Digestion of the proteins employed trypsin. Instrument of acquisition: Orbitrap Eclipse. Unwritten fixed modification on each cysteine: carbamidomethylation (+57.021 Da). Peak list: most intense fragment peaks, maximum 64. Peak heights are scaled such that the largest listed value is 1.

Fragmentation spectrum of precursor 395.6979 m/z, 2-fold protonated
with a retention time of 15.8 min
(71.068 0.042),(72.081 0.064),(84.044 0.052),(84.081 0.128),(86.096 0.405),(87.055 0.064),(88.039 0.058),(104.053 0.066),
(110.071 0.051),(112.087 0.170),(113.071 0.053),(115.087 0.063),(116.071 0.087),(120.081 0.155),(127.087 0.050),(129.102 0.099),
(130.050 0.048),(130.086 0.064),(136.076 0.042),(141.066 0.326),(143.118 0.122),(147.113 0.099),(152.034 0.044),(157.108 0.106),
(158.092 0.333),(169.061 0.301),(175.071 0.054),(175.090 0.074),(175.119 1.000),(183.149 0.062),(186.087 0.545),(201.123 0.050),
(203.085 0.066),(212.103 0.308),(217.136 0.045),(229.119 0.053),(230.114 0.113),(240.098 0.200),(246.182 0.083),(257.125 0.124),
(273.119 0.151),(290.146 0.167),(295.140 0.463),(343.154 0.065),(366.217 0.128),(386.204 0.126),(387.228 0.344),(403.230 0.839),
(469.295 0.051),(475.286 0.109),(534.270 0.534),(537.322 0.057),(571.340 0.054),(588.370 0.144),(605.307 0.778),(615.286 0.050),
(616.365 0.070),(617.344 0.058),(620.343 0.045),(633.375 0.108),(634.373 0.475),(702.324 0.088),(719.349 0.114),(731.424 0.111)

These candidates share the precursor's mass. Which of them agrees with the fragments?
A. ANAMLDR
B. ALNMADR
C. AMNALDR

A, namely ANAMLDR. Match counts for b and y ions: 8 for A, 3 for B and 5 for C.

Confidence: 0.99
Peak assignments:
175.119	y1
290.146	y2
403.230	y3
534.270	y4
605.307	y5
719.349	y6
186.087	b2
257.125	b3
157.108	y1-H2O
273.119	y2-NH3
386.204	y3-NH3
702.324	y6-NH3
169.061	b2-NH3
240.098	b3-NH3
158.092	a2
175.090	internal AM-CO
201.123	internal LD-CO
203.085	internal AM
229.119	internal LD
86.096	imm. L/I
87.055	imm. N
88.039	imm. D
104.053	imm. M
112.087	imm. R-NH3